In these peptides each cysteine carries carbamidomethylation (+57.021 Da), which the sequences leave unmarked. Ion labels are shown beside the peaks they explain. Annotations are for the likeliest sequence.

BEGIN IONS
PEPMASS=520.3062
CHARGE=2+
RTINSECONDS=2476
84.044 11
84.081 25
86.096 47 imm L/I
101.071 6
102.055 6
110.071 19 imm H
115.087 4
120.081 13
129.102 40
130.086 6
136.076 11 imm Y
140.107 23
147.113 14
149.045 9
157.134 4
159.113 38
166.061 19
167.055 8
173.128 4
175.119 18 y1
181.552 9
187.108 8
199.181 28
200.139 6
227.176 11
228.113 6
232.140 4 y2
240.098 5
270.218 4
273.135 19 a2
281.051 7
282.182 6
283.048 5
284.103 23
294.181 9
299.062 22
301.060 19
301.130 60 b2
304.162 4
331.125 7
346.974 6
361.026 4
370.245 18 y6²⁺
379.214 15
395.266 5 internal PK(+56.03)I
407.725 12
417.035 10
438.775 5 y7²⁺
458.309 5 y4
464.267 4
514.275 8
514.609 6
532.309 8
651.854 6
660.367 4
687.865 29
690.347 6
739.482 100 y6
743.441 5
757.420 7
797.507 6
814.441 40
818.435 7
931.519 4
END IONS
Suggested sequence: YHPK(+56.03)IIGR (prob. 0.90)
Modifications: propionylation on K4
Molecular formula: C49H78N14O11
Error: +0.4 ppm
Intensity explained: 34%
Protein: Vigilin (HDLBP, Q00341)
Residues: 1063-1070
Precursor neutral mass: 1038.598 Da
Order taken from the database: P3-K4

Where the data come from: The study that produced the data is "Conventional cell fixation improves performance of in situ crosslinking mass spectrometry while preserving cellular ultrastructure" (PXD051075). Species listed for the study: Escherichia coli and Homo sapiens. Conditions of this sample: strain: A549; material: cells; treatment: 4% formaldehyde fixation; dose: 1 mM labeling reagent; time: 30 min labeling; medium: Ham's F-12K with 10% FBS. Enzymatic digestion was performed using trypsin. Instrument: Orbitrap Eclipse, HCD.